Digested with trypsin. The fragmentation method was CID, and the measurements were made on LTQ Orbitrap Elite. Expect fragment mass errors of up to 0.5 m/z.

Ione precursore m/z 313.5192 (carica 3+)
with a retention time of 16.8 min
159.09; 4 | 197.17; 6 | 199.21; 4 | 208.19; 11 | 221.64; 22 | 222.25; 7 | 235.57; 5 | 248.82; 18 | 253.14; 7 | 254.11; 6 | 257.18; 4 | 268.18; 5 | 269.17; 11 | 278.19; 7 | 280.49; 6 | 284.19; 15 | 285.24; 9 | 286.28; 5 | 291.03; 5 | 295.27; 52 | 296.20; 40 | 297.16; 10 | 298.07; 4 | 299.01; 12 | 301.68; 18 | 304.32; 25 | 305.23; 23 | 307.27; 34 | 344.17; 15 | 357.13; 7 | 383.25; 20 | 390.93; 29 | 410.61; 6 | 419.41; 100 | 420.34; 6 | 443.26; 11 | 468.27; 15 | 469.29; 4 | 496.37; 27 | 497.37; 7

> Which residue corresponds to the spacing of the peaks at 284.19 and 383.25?
The gap comes to 99.06. The residue that fits is valine (V), residue mass 99.07.

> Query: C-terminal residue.
It is lysine (K).

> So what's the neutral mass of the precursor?
Computed: 937.536 Da. Method: (m/z − 1.00728) × 3.

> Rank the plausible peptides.
TGNAVLVHK (0.99)

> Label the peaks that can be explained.
284.19 y2
383.25 y3
496.37 y4
248.82 y4^2+
390.93 y7^2+
419.41 y8^2+
159.09 b2
344.17 b4
443.26 b5
497.37 y4 isotope

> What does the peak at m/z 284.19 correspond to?
For m/z 284.19, the assignment is y2: the last 2 residues (HK), charge 1+.